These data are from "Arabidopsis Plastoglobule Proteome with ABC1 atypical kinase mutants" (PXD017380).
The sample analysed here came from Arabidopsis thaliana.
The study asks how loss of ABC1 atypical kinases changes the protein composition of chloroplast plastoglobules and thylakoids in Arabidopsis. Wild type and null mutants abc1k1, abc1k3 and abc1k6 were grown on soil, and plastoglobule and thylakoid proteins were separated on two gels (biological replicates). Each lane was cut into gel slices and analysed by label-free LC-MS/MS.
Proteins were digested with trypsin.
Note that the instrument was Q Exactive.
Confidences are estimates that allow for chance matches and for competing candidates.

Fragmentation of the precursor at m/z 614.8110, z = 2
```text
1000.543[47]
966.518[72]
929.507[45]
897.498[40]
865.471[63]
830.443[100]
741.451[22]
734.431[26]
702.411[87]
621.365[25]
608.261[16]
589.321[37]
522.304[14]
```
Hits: {"DFTYIDDIVK": "good, 90%"}
Modified residues: none; Formula: C57H85N11O19; Precursor mass error: +4.2 ppm; Intensity explained: 44%; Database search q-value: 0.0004; Observed mass: 1227.607 Da
Matched peaks: {"589.321": "y5", "702.411": "y6", "865.471": "y7", "966.518": "y8"}